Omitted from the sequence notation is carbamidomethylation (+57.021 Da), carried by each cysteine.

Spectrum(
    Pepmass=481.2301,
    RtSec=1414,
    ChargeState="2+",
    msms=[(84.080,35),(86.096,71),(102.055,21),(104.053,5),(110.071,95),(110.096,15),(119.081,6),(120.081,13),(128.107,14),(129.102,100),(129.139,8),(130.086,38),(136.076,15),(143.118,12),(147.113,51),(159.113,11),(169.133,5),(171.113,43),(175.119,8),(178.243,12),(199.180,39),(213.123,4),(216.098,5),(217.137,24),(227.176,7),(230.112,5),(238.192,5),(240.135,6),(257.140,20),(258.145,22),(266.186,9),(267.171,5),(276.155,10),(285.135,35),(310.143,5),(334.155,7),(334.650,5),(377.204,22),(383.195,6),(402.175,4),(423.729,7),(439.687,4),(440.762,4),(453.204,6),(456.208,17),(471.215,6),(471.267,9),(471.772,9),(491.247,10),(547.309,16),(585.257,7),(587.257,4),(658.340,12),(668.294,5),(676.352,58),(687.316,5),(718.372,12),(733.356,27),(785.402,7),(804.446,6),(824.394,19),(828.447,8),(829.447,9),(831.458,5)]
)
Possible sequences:
1. HFWNTEK (99%)
PTMs: none; Calculated monoisotopic mass: 960.4454 Da; Error: +0.3 ppm; Explained intensity: 48%; Precursor neutral mass: 960.446 Da; Residues the ladder does not order: none
Assigned peaks:
| m/z | ion |
|---|---|
| 84.080 | K-17 immonium |
| 102.055 | E immonium |
| 110.071 | H immonium |
| 120.081 | F immonium |
| 129.102 | y1-18 |
| 130.086 | y1-17 |
| 147.113 | y1 |
| 257.140 | a2 |
| 258.145 | y2-18 |
| 276.155 | y2 |
| 285.135 | b2 |
| 334.650 | b5-18^2 |
| 377.204 | y3 |
| 402.175 | int WNT |
| 453.204 | b3-18 |
| 471.215 | b3 |
| 491.247 | y4 |
| 585.257 | b4 |
| 668.294 | b5-18 |
| 824.394 | y6 |

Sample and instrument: Organism: Prevotella intermedia ATCC 25611 = DSM 20706. Conditions of this sample: strain: ATCC 25611. The protease used was trypsin. Spectra were recorded on Orbitrap Fusion Lumos using HCD fragmentation.